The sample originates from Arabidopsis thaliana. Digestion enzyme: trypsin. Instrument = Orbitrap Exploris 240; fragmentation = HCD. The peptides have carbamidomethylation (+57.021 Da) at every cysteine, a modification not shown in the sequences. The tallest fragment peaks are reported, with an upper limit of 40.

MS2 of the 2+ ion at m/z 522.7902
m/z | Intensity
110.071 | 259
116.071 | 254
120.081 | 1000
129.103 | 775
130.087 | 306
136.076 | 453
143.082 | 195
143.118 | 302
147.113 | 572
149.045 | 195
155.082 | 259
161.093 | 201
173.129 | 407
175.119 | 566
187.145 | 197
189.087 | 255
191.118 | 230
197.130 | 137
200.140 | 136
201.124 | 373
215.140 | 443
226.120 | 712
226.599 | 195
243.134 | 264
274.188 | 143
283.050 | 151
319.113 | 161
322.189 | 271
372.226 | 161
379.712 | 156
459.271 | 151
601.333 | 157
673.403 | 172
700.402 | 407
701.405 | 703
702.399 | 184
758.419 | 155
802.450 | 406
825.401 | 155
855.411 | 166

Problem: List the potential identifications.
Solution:
1. IEETIGNIR (high, 99%)

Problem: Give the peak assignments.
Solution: 175.119 -> y1 +R; 459.271 -> y4 +GNI; 673.403 -> y6 +TI; 802.450 -> y7 +E; 243.134 -> b2 +IE; 215.140 -> a2

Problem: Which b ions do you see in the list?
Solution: b2.